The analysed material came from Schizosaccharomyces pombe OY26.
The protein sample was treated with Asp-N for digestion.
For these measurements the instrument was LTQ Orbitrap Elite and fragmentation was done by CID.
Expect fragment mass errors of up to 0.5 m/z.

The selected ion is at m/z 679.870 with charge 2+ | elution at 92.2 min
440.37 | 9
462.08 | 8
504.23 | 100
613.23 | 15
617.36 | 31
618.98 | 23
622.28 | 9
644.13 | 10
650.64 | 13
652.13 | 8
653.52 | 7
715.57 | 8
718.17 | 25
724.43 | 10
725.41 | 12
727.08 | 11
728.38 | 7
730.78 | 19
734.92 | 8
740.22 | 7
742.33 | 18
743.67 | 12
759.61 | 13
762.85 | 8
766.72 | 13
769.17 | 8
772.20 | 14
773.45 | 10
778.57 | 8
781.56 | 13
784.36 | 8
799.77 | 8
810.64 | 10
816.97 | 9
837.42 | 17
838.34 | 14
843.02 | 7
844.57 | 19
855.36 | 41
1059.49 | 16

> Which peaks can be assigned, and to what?
504.23 -> y4, 617.36 -> y5, 622.28 -> y11²⁺, 724.43 -> b7-H2O, 725.41 -> b7-NH3, 742.33 -> b7, 837.42 -> b8-H2O, 844.57 -> y7, 855.36 -> b8, 1059.49 -> y9

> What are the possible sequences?
DAISQNLLPM[Oxidation]LK
Confidence: 99%

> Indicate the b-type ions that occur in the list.
b7 and b8.

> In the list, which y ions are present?
y4, y5, y7, y9 and y11.